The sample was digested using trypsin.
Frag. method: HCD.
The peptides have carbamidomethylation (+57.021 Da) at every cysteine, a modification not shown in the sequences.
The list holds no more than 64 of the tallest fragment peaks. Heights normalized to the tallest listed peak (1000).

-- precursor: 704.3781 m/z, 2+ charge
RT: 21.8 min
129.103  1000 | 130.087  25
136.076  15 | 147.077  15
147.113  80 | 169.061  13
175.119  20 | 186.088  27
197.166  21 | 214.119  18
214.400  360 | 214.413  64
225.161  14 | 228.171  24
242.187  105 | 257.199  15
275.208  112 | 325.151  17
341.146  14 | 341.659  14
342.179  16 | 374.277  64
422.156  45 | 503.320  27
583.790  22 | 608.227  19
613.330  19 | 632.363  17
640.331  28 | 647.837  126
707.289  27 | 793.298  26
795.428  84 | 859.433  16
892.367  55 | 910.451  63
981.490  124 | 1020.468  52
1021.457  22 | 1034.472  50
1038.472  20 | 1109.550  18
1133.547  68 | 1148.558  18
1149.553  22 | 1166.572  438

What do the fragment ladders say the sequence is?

Precursor: m/z 704.3781; charge: 2+; neutral mass: 1406.742 Da.

For the y series, read from the C-terminus and start from water plus a proton (19.018):
y1 147.113: +128.095 = K
y2 275.208: +128.095 = K
y3 374.277: +99.069 = V
y4 503.320: +129.043 = E
y5 632.363: +129.043 = E
y6 795.428: +163.065 = Y
y7 910.451: +115.023 = D
y8 981.490: +71.039 = A
y9 1109.550: +128.060 = Q
y10 1166.572: +57.022 = G
Mass difference, last y ion to MH+: 241.18 = a gap that may be K + L/I (this step gives no order)

Beginning at a proton (1.007), read the b ions from the N-terminus:
b2 242.187: +241.180 = a gap that may be K + L/I (this step gives no order)
b 613.330: +371.143 = a gap (residues unknown)
b 1034.472: +421.142 = a gap (residues unknown)
b 1133.547: +99.075 = V
From the final b ion to the whole peptide (MH+ minus water): 256.19 = perhaps K + K

Reading, N- to C-terminus: <241.180>GQADYEEVKK (unresolved stretches are given as masses).

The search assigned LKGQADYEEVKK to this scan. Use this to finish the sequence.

LK weighs 241.179, for the gap of 241.180.
Whole peptide: calculated 1406.741 Da, measured 1406.742.

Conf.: 99%
What each peak is: y(1) +K at 147.113 | y(2) +K at 275.208 | y(3) +V at 374.277 | y(4) +E at 503.320 | y(5) +E at 632.363 | y(6) +Y at 795.428 | y(7) +D at 910.451 | y(8) +A at 981.490 | y(9) +Q at 1109.550 | y(10) +G at 1166.572 | y(10)++ at 583.790 | y(11)++ +K at 647.837 | b(2) +LK at 242.187 | b(6) at 613.330 | b(9) +YEE at 1034.472 | b(10) +V at 1133.547 | y(1)-H2O at 129.103 | y(1)-NH3 at 130.087 | y(2)-H2O at 257.199 | y(10)-H2O at 1148.558 | y(10)-NH3 at 1149.553 | b(2)-NH3 at 225.161 | int GQ at 186.088 | int VK at 228.171 | int YEE at 422.156 | Y immonium at 136.076